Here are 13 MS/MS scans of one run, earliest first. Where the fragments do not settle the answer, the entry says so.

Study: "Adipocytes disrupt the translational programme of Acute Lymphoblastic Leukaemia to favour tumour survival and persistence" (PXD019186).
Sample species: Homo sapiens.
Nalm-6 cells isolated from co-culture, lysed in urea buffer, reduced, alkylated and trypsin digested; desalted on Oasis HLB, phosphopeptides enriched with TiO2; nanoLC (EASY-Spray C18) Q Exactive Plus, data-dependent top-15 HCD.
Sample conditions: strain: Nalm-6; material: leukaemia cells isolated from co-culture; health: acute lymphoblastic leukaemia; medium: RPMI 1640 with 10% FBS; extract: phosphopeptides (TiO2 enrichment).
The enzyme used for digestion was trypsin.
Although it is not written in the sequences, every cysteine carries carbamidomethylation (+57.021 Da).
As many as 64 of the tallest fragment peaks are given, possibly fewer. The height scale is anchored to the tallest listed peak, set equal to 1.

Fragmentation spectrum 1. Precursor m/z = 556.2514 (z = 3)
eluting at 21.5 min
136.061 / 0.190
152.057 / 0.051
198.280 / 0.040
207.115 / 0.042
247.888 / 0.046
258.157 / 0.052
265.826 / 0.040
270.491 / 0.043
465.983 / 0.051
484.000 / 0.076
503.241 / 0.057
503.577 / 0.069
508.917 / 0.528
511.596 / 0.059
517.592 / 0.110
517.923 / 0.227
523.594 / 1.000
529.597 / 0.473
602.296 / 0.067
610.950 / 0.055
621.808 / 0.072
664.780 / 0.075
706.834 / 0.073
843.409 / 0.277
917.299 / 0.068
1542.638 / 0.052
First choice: RTS[Phospho]NERPGSGQGQGR (confidence 0.85); alternatively RT[Phospho]SNERPGSGQGQGR (confidence 0.05)
The site of the modification is ambiguous.
PTMs: phosphorylation on S3
Chemical formula: C60H104N27O27P
Species: Homo sapiens
Stretches of unproven order: R1-T2, N4-R6, P7-S9, G10-R15
Assignments under the best match: b2 at 258.157, p-H3PO4^3+ at 523.594, y6 at 602.296, y12^2+ at 621.808, y14-H3PO4^2+ at 706.834, y9 at 843.409

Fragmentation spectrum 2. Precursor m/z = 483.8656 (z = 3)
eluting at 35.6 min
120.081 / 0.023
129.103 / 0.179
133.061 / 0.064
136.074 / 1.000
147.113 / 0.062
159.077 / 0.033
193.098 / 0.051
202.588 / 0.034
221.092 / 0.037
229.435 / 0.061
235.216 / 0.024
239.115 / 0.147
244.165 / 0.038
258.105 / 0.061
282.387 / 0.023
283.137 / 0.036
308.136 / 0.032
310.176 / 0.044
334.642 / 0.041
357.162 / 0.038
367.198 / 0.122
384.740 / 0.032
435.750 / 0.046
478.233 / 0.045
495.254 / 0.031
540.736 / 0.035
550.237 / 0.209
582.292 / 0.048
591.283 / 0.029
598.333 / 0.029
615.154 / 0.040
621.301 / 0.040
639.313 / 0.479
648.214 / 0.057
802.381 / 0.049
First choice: THS[Phospho]QGGYGSQGYK (confidence 0.98)
PTMs: phosphorylation on S3
Chemical formula: C58H85N18O24P
Species: Homo sapiens
Stretches of unproven order: T1-H2, S3-G6
Assignments: y1-H2O at 129.103, imm. Y at 136.074, y1 at 147.113, int. GY-CO at 193.098, int. GY at 221.092, b2 at 239.115, y5-NH3^2+ at 283.137, b3-H3PO4 at 308.136, y2 at 310.176, y3 at 367.198, y4-NH3 at 478.233, y4 at 495.254, b6-H3PO4 at 550.237, y5 at 582.292, y6-H2O at 621.301, y6 at 639.313, b6 at 648.214, y7 at 802.381

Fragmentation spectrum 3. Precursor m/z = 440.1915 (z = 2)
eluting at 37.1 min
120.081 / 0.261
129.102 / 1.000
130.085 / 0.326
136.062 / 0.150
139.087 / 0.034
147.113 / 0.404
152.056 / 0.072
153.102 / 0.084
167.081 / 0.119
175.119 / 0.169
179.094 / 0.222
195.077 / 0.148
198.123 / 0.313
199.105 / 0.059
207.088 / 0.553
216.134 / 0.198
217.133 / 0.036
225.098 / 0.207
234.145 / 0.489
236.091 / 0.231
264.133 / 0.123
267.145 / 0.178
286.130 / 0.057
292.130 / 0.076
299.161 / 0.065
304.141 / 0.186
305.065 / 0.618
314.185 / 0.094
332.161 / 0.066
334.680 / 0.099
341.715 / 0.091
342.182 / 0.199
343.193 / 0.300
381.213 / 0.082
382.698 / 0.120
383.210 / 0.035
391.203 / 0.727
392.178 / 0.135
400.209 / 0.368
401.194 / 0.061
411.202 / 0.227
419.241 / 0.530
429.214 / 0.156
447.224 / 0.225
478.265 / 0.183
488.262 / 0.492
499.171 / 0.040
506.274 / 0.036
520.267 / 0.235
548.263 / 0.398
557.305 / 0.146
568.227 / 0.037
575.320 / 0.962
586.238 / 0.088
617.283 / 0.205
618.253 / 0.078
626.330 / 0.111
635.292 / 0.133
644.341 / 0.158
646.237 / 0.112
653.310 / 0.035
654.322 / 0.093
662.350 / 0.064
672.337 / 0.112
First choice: HS[Phospho]PPFSK (confidence 0.99)
PTMs: phosphorylation on S2
Chemical formula: C37H55N10O13P
Species: Homo sapiens
Stretches of unproven order: H1-S2
Assignments: imm. F at 120.081, y1-H2O at 129.102, y1-NH3 at 130.085, y1 at 147.113, b2-H3PO4 at 207.088, y2-H2O at 216.134, y2 at 234.145, b3-H3PO4 at 304.141, b2 at 305.065, int. PFS at 332.161, int. PPF at 342.182, y3 at 381.213, p-H3PO4^2+ at 391.203, b4-H3PO4 at 401.194, int. PPFS at 429.214, y4 at 478.265, b4 at 499.171, b5-H3PO4 at 548.263, y5-H2O at 557.305, y5 at 575.320, b6-H3PO4 at 635.292, y6-H3PO4 at 644.341, b5 at 646.237

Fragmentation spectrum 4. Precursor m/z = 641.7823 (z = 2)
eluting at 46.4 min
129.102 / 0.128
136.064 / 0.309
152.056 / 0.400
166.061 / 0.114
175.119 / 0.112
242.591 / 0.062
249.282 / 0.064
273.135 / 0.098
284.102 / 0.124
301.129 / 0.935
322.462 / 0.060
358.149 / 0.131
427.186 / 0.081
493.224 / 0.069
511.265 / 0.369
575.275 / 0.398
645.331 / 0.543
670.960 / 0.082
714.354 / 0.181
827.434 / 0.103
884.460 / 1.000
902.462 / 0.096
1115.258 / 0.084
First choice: YHGLS[Phospho]PSSQAR (confidence 0.98)
PTMs: phosphorylation on S5
Chemical formula: C51H80N17O20P
Species: Homo sapiens
Stretches of unproven order: Y1-H2, L4-S5, P6-A10
Assignments: y1 at 175.119, a2 at 273.135, b2 at 301.129, b3 at 358.149, y10-H3PO4^2+ at 511.265, y6 at 645.331, y7-H3PO4 at 714.354, y8-H3PO4 at 827.434, y9-H3PO4 at 884.460

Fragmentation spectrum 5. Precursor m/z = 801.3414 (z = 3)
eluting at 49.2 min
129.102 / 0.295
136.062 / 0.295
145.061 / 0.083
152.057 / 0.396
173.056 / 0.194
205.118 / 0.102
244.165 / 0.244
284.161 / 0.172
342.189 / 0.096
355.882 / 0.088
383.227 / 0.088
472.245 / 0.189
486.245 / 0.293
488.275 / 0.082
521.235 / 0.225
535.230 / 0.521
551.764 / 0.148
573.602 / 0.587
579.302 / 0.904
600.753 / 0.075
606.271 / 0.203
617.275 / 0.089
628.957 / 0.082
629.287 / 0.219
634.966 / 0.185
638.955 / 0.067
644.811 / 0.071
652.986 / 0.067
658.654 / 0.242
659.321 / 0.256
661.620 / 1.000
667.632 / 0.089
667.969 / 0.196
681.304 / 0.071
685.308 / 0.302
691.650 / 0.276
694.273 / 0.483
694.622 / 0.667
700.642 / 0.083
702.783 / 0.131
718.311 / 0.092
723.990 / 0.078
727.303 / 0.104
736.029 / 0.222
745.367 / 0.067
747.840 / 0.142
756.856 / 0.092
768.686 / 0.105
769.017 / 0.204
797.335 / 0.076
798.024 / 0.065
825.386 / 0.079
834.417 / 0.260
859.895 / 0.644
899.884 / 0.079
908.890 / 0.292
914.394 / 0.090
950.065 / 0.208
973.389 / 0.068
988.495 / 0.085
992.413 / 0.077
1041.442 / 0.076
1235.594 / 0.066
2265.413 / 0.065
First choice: RGQPAS[Phospho]PSAHMVSHSHS[Phospho]PSVVS (confidence 0.85); alternatively anything else (confidence 0.15)
PTMs: phosphorylation on S6 and phosphorylation on S17
Chemical formula: C93H150N32O37P2S
Species: Homo sapiens
Stretches of unproven order: R1-Q3, P4-H10, V12-S17, P18-V20, V21-S22
Assignments: y2 at 205.118, int. PSV at 284.161, b3 at 342.189, int. PSVV at 383.227, b10-H3PO4^2+ at 486.245, y5 at 488.275, b10^2+ at 535.230, b11-H3PO4^2+ at 551.764, b6-H3PO4 at 579.302, b11^2+ at 600.753, b13-H3PO4^2+ at 644.811, b15-H3PO4^2+ at 756.856, p-H3PO4^3+ at 768.686, p-H3PO4^3+ M+1 at 769.017, b15-NH3^2+ at 797.335, b16-H3PO4^2+ at 825.386, b9-H3PO4 at 834.417, b17-H3PO4^2+ at 908.890, b9-H2O at 914.394, y18-H2O^2+ at 973.389, y12-H3PO4 at 1235.594

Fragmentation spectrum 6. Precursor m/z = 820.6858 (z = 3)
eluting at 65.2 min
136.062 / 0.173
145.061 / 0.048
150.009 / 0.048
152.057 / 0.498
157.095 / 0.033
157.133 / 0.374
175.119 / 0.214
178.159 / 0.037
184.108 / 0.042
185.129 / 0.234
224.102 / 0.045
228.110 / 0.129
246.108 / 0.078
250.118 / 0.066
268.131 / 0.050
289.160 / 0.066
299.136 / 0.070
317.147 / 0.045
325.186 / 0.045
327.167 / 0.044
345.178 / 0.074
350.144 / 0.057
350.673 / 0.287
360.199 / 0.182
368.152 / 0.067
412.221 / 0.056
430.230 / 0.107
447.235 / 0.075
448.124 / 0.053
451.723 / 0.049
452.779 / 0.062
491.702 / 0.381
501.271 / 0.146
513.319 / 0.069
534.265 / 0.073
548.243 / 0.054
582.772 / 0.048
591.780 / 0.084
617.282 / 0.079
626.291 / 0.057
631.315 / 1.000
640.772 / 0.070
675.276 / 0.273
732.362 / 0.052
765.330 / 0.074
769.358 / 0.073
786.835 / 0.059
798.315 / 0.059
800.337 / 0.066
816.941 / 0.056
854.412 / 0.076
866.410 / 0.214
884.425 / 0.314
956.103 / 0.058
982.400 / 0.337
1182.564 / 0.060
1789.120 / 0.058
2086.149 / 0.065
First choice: ALSSAVQASPTS[Phospho]PGGSPSS[Phospho]PSSGQR (confidence 0.75); alternatively ALSSAVQAS[Phospho]PTSPGGSPSS[Phospho]PSSGQR (confidence 0.10)
The site of the modification is ambiguous.
Species: Homo sapiens
Assignments under the best match: int. GS at 145.061, a2 at 157.133, y1 at 175.119, b2 at 185.129, int. SSA at 246.108, int. PGGS at 299.136, int. SSAV at 345.178, y7-H3PO4^2+ at 350.673, y3 at 360.199, b5-H2O at 412.221, b5 at 430.230, y4 at 447.235, y9^2+ at 491.702, y5 at 534.265, y13-H3PO4^2+ at 591.780, y6 at 631.315, y13^2+ at 640.772, y14-H3PO4^2+ at 675.276, y7 at 798.315, y9-H3PO4 at 884.425, y9 at 982.400

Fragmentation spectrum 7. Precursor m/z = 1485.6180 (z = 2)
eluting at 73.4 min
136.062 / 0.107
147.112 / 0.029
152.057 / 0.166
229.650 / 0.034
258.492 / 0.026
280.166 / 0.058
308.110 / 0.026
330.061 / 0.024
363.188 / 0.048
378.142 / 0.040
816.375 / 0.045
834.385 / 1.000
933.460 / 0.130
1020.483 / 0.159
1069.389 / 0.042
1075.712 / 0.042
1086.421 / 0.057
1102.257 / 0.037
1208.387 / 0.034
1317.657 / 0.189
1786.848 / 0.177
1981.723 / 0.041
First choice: S[Phospho]PISDNSGCDAPGNSNPSLSVPSSAESEK (confidence 0.85); alternatively anything else (confidence 0.15)
PTMs: phosphorylation on S1
Chemical formula: C115H185N34O54PS
Species: Homo sapiens
Stretches of unproven order: S1-I3, S4-A11, P12-N16, P17-L19, P22-E26, S27-E28
Assignments: y1 at 147.112, b3-H3PO4 at 280.166, y3 at 363.188, b3 at 378.142, y8-H2O at 816.375, y8 at 834.385, y9 at 933.460, y10 at 1020.483, b11-H3PO4 at 1086.421, y13 at 1317.657, y18 at 1786.848

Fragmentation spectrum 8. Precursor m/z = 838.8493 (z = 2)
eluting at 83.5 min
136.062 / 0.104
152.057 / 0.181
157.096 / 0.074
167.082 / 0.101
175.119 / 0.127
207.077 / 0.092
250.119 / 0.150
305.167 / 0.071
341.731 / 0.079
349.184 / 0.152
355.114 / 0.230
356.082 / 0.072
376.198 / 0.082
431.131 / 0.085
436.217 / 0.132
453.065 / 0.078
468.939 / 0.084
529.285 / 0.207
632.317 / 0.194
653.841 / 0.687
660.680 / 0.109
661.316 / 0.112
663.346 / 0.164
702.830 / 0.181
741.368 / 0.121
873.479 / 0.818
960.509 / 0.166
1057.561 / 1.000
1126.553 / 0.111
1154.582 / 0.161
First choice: SST[Phospho]PS[Phospho]PSPLNLSSSR (confidence 0.90)
PTMs: phosphorylation on T3 and phosphorylation on S5
Chemical formula: C62H107N19O31P2
Species: Homo sapiens
Stretches of unproven order: S1-T3, P4-S5, P8-L9, N10-L11
Assignments: y1 at 175.119, y3 at 349.184, b3 at 356.082, y4 at 436.217, y10^2+ at 529.285, y12^2+ at 661.316, y6 at 663.346, y13-H3PO4^2+ at 702.830, y8 at 873.479, y9 at 960.509, y10 at 1057.561

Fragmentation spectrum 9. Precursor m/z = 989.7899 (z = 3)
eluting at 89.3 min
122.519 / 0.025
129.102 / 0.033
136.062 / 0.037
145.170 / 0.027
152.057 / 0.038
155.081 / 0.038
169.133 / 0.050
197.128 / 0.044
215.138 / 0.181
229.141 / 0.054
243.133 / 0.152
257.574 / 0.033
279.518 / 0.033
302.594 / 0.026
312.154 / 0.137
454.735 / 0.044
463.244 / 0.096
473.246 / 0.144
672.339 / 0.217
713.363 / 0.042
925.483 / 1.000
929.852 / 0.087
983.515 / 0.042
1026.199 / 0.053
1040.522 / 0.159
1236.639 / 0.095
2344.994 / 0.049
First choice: ELLTSDS[Phospho]PPHNDIMTPVDPGVAQPNSR (confidence 0.25); alternatively ELLTSDSPPHNDIMT[Phospho]PVDPGVAQPNSR (confidence 0.20); alternatively ELLTS[Phospho]DSPPHNDIMTPVDPGVAQPNSR (confidence 0.05); alternatively anything else (confidence 0.50)
The site of the modification is ambiguous.
Assignments under the best match: int. PG at 155.081, int. PV-CO at 169.133, int. PV at 197.128, a2 at 215.138, b2 at 243.133, int. PVD at 312.154, y9-NH3^2+ at 454.735, y9^2+ at 463.244, y4 at 473.246, y6 at 672.339, y9 at 925.483, y12 at 1236.639

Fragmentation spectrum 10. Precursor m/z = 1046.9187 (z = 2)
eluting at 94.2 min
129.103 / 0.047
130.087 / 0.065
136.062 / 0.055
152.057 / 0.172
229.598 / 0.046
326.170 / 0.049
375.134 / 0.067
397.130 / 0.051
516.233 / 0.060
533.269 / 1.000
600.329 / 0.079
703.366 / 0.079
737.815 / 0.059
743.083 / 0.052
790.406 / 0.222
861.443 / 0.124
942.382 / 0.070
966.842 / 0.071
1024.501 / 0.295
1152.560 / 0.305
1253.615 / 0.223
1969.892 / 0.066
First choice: SSS[Phospho]MS[Phospho]SLTGAYASGIPSSSR (confidence 0.15); alternatively SS[Phospho]SMS[Phospho]SLTGAYASGIPSSSR (confidence 0.15); alternatively SS[Phospho]SMSS[Phospho]LTGAYASGIPSSSR (confidence 0.15); alternatively SSS[Phospho]MSS[Phospho]LTGAYASGIPSSSR (confidence 0.15); alternatively anything else (confidence 0.40)
The site of the modification is ambiguous.
Assignments under the best match: b4-H3PO4 at 375.134, y5-NH3 at 516.233, y5 at 533.269, y7 at 703.366, y8 at 790.406, y9 at 861.443, y10 at 1024.501, y12 at 1152.560, y13 at 1253.615

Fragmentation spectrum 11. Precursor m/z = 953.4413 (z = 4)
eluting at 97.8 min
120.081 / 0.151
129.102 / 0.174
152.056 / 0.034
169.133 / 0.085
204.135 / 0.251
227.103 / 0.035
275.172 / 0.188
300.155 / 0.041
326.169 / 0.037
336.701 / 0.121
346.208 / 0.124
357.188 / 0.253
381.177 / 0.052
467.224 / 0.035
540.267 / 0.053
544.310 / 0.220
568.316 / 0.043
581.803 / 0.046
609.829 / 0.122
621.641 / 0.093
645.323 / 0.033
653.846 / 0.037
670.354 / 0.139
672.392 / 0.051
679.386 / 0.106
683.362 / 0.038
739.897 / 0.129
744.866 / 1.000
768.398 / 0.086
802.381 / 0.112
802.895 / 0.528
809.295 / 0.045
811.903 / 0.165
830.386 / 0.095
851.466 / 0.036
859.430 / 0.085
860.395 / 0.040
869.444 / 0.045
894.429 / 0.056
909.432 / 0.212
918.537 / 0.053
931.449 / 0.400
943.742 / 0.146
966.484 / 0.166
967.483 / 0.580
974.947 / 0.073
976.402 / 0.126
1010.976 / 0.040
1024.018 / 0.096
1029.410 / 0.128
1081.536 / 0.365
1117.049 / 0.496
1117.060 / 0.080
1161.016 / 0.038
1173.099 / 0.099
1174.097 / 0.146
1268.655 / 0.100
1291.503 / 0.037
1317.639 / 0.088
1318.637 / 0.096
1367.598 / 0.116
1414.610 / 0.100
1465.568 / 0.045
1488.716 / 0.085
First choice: KEGITGPPADSSKPIGPDDAIDALSSDFTCGS[Phospho]PTAAGK (confidence 0.99)
PTMs: phosphorylation on S32
Chemical formula: C158H253N42O63PS
Species: Homo sapiens
Stretches of unproven order: K1-A9, S11-K13, P14-I15, P17-D19, D27-F28, T29-S32, P33-T34, G37-K38
Assignments: imm. F at 120.081, y1-H2O at 129.102, y2 at 204.135, y3 at 275.172, int. EGI at 300.155, y4 at 346.208, int. PPAD at 381.177, y6 at 544.310, b6-H2O at 568.316, b19^3+ at 621.641, b20^3+ at 645.323, y8-H3PO4 at 670.354, b15^2+ at 739.897, b16^2+ at 768.398, y9-H3PO4 at 830.386, b9 at 851.466, b10 at 966.484, b20^2+ at 967.483, b21^2+ at 1024.018, y10 at 1029.410, b22^2+ at 1081.536, b23^2+ at 1117.049, b13 at 1268.655, y12 at 1291.503, y14-H3PO4 at 1367.598, y28-NH3^2+ at 1414.610, y14 at 1465.568

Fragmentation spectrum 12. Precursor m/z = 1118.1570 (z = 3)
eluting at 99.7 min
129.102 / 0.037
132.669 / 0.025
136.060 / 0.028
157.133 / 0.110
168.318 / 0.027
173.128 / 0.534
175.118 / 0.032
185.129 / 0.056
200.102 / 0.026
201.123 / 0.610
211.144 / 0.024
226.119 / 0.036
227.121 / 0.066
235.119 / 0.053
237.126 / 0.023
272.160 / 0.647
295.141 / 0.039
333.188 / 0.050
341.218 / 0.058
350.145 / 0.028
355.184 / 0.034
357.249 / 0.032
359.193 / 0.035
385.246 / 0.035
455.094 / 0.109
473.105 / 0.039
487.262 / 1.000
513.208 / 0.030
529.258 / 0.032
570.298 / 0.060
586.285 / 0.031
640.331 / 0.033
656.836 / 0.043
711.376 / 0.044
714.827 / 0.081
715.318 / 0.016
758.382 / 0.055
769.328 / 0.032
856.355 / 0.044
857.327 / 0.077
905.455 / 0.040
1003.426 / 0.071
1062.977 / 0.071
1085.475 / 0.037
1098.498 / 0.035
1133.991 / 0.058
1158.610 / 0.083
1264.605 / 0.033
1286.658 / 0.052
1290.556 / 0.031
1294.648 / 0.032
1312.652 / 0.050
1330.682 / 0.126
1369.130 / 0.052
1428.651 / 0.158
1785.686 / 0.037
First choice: TVAIS[Phospho]DAAQLPHDYCTTPGGTLFSTT[Phospho]PGGTR (confidence 0.65); alternatively TVAISDAAQLPHDY[Phospho]CTTPGGTLFSTT[Phospho]PGGTR (confidence 0.10); alternatively TVAISDAAQLPHDYCTT[Phospho]PGGTLFSTT[Phospho]PGGTR (confidence 0.10); alternatively anything else (confidence 0.15)
The site of the modification is ambiguous.
Species: Homo sapiens
Assignments under the best match: int. AI-CO at 157.133, a2 at 173.128, y1 at 175.118, int. AI at 185.129, int. AQ at 200.102, b2 at 201.123, int. LP at 211.144, int. PH at 235.119, b3 at 272.160, y3 at 333.188, int. PHD at 350.145, a4 at 357.249, b4 at 385.246, y5 at 487.262, int. PHDY at 513.208, y6-H3PO4 at 570.298, b7-H3PO4 at 640.331, y14^2+ at 714.827, y8-H3PO4 at 758.382, y7 at 769.328, y8 at 856.355, y9-H3PO4 at 905.455, y9 at 1003.426, y10-H2O at 1098.498, y14-H3PO4 at 1330.682, y14 at 1428.651

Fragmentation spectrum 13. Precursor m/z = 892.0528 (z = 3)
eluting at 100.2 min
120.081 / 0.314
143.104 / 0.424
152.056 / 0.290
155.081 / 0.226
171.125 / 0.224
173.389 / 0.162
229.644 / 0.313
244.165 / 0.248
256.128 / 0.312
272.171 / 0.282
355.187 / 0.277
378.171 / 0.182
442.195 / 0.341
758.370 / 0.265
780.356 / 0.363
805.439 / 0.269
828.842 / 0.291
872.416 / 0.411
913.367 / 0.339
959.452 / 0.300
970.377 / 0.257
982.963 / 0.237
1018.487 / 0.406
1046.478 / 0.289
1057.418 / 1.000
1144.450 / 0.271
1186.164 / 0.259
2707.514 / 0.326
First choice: MGPICQLAFPGTGEASSGSTDAQS[Phospho]PK (confidence 0.55); alternatively anything else (confidence 0.45)
Assignments: imm. F at 120.081, int. GP at 155.081, y2 at 244.165, int. PGT at 256.128, int. PGTGE at 442.195, y17^2+ at 828.842, y9-H3PO4 at 872.416, y8 at 913.367, y10-H3PO4 at 959.452, y9 at 970.377, b9 at 1018.487, y11-H3PO4 at 1046.478, y10 at 1057.418, y11 at 1144.450